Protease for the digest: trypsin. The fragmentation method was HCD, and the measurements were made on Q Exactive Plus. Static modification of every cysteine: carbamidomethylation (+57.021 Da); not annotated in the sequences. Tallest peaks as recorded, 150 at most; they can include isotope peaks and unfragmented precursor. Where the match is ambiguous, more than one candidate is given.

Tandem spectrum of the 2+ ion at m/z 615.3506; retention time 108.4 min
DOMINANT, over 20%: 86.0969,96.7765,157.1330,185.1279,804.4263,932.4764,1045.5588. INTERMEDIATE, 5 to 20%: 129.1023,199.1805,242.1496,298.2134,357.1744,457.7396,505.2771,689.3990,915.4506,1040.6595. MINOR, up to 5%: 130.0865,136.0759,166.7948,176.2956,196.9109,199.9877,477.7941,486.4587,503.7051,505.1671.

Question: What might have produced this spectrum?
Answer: ALIQDIANMLK (confidence 99%)

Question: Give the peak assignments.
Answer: imm L/I at 86.0969, y1-H2O at 129.1023, y1-NH3 at 130.0865, a2 at 157.1330, b2 at 185.1279, int IQ at 242.1496, b3 at 298.2134, int IQD at 357.1744, y8-H2O^2 at 457.7396, y4 at 505.2771, y6 at 689.3990, y7 at 804.4263, y8-NH3 at 915.4506, y8 at 932.4764, y9 at 1045.5588

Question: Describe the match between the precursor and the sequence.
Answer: A theoretical m/z of 615.3497 puts the error at +1.4 ppm.

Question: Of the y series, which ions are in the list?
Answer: y4, y6, y7, y8 and y9.

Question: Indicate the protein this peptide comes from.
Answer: Uncharacterized protein YlbA (ylbA, O34743, Bacillus subtilis), residues 106 to 116.

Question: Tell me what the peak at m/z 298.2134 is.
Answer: Peak m/z 298.2134 -> b3: the first 3 residues (ALI), charge 1+.